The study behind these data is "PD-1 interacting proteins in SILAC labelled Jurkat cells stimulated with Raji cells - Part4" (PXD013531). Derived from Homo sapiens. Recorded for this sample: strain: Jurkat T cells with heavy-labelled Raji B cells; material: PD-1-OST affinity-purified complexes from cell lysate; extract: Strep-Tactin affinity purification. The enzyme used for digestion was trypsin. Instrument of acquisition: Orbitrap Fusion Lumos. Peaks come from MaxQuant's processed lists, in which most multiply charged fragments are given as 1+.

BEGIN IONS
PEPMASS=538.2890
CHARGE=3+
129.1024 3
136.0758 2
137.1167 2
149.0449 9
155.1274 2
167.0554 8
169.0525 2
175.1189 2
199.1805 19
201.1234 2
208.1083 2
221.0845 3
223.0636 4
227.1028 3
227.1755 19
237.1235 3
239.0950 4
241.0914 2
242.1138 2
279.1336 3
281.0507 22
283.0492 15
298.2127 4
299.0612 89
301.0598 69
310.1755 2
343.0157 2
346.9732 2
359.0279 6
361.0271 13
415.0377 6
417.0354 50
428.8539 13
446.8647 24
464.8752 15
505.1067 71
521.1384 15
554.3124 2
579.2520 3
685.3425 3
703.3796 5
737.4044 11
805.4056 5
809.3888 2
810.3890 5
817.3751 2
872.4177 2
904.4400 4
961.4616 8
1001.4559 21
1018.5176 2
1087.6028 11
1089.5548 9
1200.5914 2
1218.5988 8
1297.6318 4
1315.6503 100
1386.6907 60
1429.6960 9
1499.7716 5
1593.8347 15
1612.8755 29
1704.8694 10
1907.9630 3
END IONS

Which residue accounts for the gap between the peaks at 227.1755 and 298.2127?
Measured gap 71.0372 versus residue mass 71.0371: a match to alanine (A).

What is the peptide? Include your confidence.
{"LLAPEAGSHPQQTQK(+8.01)": "near certain, 99%"}

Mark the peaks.
137.12 y1-H2O; 155.13 y1; 199.18 a2; 227.18 b2; 298.21 b3; 579.25 PEAGSH internal; 737.40 y6; 1018.52 y9; 1089.55 y10; 1200.59 y11-H2O; 1218.60 y11; 1297.63 y12-H2O; 1315.65 y12; 1386.69 y13; 1499.77 y14; 1612.88 p

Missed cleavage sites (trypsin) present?
Missed cleavages: none.

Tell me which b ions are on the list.
b2 and b3.

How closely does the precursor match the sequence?
Computed m/z 538.2893, giving -0.5 ppm error.

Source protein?
Torsin-1A-interacting protein 2 (TOR1AIP2, Q8NFQ8), residues 181 to 195.